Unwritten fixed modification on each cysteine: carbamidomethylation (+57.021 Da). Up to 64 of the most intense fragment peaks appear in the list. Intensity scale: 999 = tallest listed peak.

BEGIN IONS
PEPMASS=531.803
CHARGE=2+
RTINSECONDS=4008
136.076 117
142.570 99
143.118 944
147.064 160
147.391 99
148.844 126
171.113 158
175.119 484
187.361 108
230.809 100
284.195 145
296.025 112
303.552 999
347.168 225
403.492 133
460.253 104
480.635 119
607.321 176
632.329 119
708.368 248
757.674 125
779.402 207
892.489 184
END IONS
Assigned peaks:
a2	143.118
b2	171.113
y1	175.119
b3	284.195
y3	347.168
y4	460.253
y5	607.321
y6	708.368
y7	779.402
y8	892.489
Assignment: GILATFLGN[Deamidated]R
Confidence: 99%
Modified residues: deamidation on N9
Formula: C48H79N13O14
Calculated monoisotopic mass: 1061.5869 Da
Matched intensity: 54%
Source protein: Alpha-1-antitrypsin (Spi2-10, B5BV09)
Measured neutral mass: 1061.591 Da
Order taken from the database: G1-I2, G8-N9

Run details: Sample species: Equus caballus. Label-free proteomics of equine cheek tooth dentin to find protein changes with ageing and with dental disease (apical infection). Teeth came from three groups of five horses: mature adult, old (healthy, age-matched control for disease) and diseased; this dataset is the dentin part of a four-tissue study. The sample: material: dentin. The sample was digested using trypsin. Tandem mass spectra were obtained on Q Exactive HF.